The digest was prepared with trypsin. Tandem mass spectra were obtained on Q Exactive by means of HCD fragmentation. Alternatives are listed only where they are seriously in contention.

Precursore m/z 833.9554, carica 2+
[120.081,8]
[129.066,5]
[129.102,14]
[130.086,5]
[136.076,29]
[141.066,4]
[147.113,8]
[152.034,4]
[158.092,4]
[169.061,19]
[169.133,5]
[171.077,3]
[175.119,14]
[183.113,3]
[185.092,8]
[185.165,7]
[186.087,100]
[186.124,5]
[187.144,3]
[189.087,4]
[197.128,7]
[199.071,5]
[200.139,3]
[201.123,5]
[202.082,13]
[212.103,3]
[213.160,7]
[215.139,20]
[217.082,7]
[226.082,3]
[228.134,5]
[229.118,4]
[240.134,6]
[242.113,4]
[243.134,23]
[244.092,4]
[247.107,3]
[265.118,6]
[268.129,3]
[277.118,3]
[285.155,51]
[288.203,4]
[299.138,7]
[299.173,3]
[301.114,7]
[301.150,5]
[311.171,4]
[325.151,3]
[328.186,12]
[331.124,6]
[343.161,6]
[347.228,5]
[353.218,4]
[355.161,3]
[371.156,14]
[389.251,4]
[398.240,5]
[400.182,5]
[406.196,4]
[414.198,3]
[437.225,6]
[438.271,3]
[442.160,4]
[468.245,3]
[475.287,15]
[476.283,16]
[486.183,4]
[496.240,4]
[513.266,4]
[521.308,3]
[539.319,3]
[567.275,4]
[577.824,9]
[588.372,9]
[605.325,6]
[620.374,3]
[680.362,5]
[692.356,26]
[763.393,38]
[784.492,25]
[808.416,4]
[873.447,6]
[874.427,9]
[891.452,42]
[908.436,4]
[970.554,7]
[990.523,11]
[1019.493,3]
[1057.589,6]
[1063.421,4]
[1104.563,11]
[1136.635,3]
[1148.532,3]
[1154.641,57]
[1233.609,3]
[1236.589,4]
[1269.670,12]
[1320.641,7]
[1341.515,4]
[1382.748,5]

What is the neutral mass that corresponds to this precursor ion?
M = (m/z − 1.00728) × 2 = 1665.896 Da.

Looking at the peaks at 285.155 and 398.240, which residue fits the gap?
Taking the difference yields 113.085, in agreement with leucine or isoleucine (L/I), residue mass 113.084.

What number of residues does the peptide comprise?
It contains 17 residues.

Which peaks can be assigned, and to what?
129.102: y1-H2O, 130.086: y1-NH3, 147.113: y1, 158.092: a2, 169.061: b2-NH3, 186.087: b2, 242.113: internal PSG, 268.129: b3-NH3, 285.155: b3, 328.186: internal VLD, 347.228: y3, 371.156: internal PSGE, 398.240: b4, 438.271: internal PVIGA, 475.287: y5, 496.240: b5-NH3, 513.266: b5, 539.319: internal PVIGAT, 567.275: internal PSGEPV, 577.824: y12++, 588.372: y6, 784.492: y8, 970.554: y10, 1057.589: y11, 1136.635: y12-H2O, 1154.641: y12, 1269.670: y13, 1382.748: y14

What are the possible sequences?
- GQVLDPSGEPVIGATVK (prob. 99%)

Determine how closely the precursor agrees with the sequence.
Theoretical m/z 833.9542; mass error +1.5 ppm.

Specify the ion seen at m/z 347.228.
m/z 347.228 corresponds to y3, i.e. the last 3 residues (TVK), charge 1+.

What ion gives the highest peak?
m/z 186.087: b2, the first 2 residues (GQ), charge 1+.

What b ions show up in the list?
b2, b3, b4 and b5.